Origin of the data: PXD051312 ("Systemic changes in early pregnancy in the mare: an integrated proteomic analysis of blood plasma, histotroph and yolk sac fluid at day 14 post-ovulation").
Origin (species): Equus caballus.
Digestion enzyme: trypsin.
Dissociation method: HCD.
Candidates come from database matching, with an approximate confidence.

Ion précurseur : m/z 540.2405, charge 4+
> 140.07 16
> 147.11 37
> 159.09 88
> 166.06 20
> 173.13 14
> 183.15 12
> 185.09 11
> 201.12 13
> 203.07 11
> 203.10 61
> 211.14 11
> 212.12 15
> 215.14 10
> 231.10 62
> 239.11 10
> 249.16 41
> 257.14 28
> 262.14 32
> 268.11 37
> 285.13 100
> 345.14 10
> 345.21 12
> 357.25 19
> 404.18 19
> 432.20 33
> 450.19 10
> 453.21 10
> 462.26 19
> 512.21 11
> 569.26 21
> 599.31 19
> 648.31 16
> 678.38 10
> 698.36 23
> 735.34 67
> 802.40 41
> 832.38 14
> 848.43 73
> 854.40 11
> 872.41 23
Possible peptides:
- FHFHWGSSDGQGSEHTVDK, probability 90%
Mods: none | Precursor error: +1.3 ppm | Bond coverage: 8 of 18 | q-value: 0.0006 | From protein: Carbonic anhydrase (CA2, F6YS25) | Residues: 182-200 | Species: Equus caballus | Precursor neutral mass: 2156.933 Da | Specificity: one end was not made by the enzyme | Residues whose order the peaks leave open: F1-H2, W5-Q11, G12-E14, T16-V17
Matched peaks:
- y1, 147.11
- Imm-W, 159.09
- a2, 257.14
- y2, 262.14
- b2, 285.13
- b3, 432.20
- internal HTVD, 453.21
- y4, 462.26
- b4, 569.26
- y5, 599.31
- y8-H2O, 854.40
- y8, 872.41